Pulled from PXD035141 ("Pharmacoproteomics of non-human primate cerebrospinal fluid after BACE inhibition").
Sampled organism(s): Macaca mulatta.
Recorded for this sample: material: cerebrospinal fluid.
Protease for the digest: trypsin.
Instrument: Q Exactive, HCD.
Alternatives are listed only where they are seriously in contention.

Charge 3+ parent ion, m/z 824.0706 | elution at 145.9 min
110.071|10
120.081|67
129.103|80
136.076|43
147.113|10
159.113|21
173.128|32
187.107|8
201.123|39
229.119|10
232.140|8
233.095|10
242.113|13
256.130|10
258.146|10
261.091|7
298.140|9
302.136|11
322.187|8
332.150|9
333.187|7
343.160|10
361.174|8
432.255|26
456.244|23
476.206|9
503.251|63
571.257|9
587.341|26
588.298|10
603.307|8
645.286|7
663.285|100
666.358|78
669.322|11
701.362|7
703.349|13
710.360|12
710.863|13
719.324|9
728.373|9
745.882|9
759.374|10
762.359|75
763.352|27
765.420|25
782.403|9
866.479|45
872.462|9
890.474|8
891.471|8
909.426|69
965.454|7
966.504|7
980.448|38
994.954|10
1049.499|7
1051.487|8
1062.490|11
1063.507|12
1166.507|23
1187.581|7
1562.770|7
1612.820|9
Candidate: EVGSPHGIILDSVDAAFVC(+57.02)PGSSR
Match confidence: good
Next best: none close
Modified residues: carbamidomethylation on C19 | Theoretical neutral mass: 2469.1958 Da | Explained intensity: 51% | Bonds covered: 10 of 23 | Observed mass: 2469.190 Da
What each peak is:
- y5, 503.251
- y6, 663.285
- y6++, 332.150
- y7, 762.359
- y8, 909.426
- y9, 980.448
- y10, 1051.487
- y11, 1166.507
- b2, 229.119
- b9, 890.474
- b12++, 603.307
- b14++, 710.360
- b15++, 745.882
- y6-H2O, 645.286
- b8-H2O, 759.374
- b9-H2O, 872.462
- b14-H2O++, 701.362
- a2, 201.123
- a3, 258.146
- int. SV-CO, 159.113
- int. SV, 187.107
- int. GSP, 242.113
- int. DSV, 302.136
- imm H, 110.071
- imm F, 120.081
- b14++ 13C, 710.863
- b9 13C, 891.471